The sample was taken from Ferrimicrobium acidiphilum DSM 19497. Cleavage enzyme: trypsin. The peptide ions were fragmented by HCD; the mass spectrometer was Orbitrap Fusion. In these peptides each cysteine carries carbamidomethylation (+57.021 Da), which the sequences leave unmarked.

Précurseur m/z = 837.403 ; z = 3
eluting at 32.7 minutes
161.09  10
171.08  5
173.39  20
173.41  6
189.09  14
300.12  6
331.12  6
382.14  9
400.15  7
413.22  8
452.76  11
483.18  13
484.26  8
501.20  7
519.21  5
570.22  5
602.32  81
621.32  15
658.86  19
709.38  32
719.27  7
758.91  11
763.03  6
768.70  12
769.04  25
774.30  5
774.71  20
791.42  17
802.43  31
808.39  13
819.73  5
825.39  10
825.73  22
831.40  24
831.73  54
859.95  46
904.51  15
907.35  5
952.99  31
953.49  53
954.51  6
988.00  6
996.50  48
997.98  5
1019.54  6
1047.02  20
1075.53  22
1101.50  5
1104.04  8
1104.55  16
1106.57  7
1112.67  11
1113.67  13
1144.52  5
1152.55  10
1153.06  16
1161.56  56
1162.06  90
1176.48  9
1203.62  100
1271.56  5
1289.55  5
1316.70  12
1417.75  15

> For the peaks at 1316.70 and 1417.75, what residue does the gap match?
Gap 101.05: threonine (T), residue mass 101.05.

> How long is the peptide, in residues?
Residues: 24.

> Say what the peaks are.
{"413.22": "y3 +HTR", "484.26": "y4 +A", "621.32": "y5 +H", "791.42": "y7 +GL", "904.51": "y8 +L", "452.76": "y8^2", "1019.54": "y9 +N(+0.98)", "1106.57": "y10 +S", "1203.62": "y11 +P", "602.32": "y11^2", "1316.70": "y12 +L", "658.86": "y12^2", "1417.75": "y13 +T", "709.38": "y13^2", "758.91": "y14^2 +V", "802.43": "y15^2 +S", "859.95": "y16^2 +D", "952.99": "y17^2 +W", "996.50": "y18^2 +S", "1047.02": "y19^2 +T", "1075.53": "y20^2 +G", "1104.04": "y21^2 +G", "1161.56": "y22^2 +N(+0.98)", "774.71": "y22^3", "808.39": "y23^3 +T", "189.09": "b2 +ST", "519.21": "b6", "907.35": "b9 +SWD", "1152.55": "y22-H2O^2", "1153.06": "y22-NH3^2", "171.08": "b2-H2O", "400.15": "b5-H2O", "501.20": "b6-H2O", "774.30": "b8-H2O", "1176.48": "b12-H2O", "1289.55": "b13-H2O", "161.09": "a2", "831.40": "prec-H2O^3", "831.73": "prec-NH3^3", "300.12": "PSN(+0.98) internal", "331.12": "TN(+0.98)GG internal", "953.49": "y17^2 isotope", "1104.55": "y21^2 isotope", "1162.06": "y22^2 isotope"}

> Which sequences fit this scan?
#1 STN(+0.98)GGTSWDSVTLPSN(+0.98)LGLHAHTR (95%)